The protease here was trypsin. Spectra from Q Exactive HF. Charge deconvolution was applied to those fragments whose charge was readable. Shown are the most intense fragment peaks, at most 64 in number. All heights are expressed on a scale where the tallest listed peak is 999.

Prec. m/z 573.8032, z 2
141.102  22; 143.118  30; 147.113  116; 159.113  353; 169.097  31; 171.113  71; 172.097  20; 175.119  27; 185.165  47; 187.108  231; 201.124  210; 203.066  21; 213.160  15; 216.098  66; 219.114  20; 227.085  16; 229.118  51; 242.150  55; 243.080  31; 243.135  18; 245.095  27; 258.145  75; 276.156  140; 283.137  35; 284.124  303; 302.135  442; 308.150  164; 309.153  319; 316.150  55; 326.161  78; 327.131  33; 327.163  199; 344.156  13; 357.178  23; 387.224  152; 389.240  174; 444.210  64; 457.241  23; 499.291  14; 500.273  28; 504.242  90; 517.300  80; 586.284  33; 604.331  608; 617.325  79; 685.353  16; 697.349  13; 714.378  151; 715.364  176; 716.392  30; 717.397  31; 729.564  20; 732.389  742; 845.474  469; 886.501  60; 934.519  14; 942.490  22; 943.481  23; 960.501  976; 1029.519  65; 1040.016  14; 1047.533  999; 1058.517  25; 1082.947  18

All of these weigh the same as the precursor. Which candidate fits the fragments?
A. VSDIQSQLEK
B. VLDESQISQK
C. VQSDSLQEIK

Best fit: A

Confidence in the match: 99%
Fragment matches: 147.113 is y1, 276.156 is y2, 389.240 is y3, 517.300 is y4, 604.331 is y5, 732.389 is y6, 845.474 is y7, 960.501 is y8, 1047.533 is y9, 187.108 is b2, 302.135 is b3, 258.145 is y2-H2O, 499.291 is y4-H2O, 500.273 is y4-NH3, 714.378 is y6-H2O, 715.364 is y6-NH3, 942.490 is y8-H2O, 943.481 is y8-NH3, 1029.519 is y9-H2O, 169.097 is b2-H2O, 284.124 is b3-H2O, 159.113 is a2, 201.124 is int. DI-CO, 203.066 is int. SD, 216.098 is int. QS, 229.118 is int. DI, 242.150 is int. IQ, 243.135 is int. LE, 316.150 is int. SDI, 344.156 is int. QSQ, 357.178 is int. DIQ, 444.210 is int. SDIQ, 457.241 is int. IQSQ